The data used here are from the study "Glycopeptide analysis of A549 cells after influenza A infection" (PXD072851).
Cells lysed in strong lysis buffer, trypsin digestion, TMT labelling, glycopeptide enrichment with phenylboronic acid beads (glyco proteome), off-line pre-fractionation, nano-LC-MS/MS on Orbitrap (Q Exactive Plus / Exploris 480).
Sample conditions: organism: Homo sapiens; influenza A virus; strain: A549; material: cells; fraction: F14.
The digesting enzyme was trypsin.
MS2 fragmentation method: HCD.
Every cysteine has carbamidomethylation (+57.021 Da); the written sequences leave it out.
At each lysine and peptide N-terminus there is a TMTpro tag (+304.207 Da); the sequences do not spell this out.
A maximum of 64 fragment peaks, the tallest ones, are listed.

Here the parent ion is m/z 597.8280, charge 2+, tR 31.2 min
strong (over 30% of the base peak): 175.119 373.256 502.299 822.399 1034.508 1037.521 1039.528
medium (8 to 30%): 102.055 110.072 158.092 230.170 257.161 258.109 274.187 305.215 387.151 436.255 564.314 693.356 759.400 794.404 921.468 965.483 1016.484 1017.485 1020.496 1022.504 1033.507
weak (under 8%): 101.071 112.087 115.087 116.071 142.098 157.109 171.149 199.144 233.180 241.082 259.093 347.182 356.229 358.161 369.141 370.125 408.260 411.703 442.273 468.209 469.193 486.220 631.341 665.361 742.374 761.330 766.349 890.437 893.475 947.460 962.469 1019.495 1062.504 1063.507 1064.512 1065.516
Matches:
- MQEEVVR 0.99
Mods: only the fixed ones
Formula: C44[13C]7H88N12[15N]2O16S
Monoisotopic mass: 1193.6399 Da
Mass error: +1.3 ppm
Bond coverage: 6 of 6
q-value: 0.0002
Protein: Plectin (PLEC, Q15149)
Protein positions: 1534-1540
Measured neutral mass: 1193.641 Da
Residues the ladder does not order: none
Peak identities: 101.071 (immonium Q) | 102.055 (immonium E) | 112.087 (immonium R-NH3) | 157.109 (y1-H2O) | 158.092 (y1-NH3) | 171.149 (internal-VV-CO) | 175.119 (y1) | 199.144 (internal-VV) | 241.082 (internal-EE-H2O) | 257.161 (y2-NH3) | 258.109 (internal-QE) | 259.093 (internal-EE) | 274.187 (y2) | 305.215 (tag ion) | 356.229 (y3-NH3) | 358.161 (internal-EEV) | 369.141 (internal-QEE-H2O) | 373.256 (y3) | 387.151 (internal-QEE) | 408.260 (a1) | 436.255 (b1) | 486.220 (internal-QEEV) | 502.299 (y4) | 564.314 (b2) | 631.341 (y5) | 665.361 (a3) | 693.356 (b3) | 742.374 (y6-NH3) | 759.400 (y6) | 794.404 (a4) | 822.399 (b4) | 893.475 (a5) | 921.468 (b5)